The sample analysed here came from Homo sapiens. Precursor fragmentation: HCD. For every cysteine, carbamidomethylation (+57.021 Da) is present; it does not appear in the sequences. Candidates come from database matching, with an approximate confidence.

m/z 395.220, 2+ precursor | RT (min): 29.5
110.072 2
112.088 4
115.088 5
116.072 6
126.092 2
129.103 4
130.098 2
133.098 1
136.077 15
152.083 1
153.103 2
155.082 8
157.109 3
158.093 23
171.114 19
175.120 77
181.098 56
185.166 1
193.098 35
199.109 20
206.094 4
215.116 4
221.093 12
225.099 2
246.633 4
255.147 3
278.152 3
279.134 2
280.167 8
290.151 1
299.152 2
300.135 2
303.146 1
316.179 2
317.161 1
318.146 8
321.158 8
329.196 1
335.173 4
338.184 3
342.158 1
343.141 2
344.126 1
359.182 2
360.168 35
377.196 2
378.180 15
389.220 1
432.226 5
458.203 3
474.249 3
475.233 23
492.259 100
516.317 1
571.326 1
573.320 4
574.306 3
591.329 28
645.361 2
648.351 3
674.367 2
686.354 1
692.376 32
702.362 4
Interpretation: PTVPGYR
Match confidence: 0.99
Modified residues: none | Calculated mass: 788.4181 Da | Explained intensity: 80% | Protein match: KH domain-containing, RNA-binding, signal transduction-associated protein 2 (KHDRBS2, Q5VWX1) | Taxon: Homo sapiens | Order taken from the database: P4-G5
Peak identities:
imm. R-NH3 112.088
imm. Y 136.077
PG internal 155.082
y1-H2O 157.109
y1-NH3 158.093
a2 171.114
y1 175.120
b2-H2O 181.098
GY-CO internal 193.098
b2 199.109
GY internal 221.093
y4^2+ 246.633
b3-H2O 280.167
PGY internal 318.146
y2-NH3 321.158
y2 338.184
y3-H2O 377.196
y3-NH3 378.180
y4-H2O 474.249
y4-NH3 475.233
y4 492.259
y5-NH3 574.306
y5 591.329
y6-H2O 674.367
y6 692.376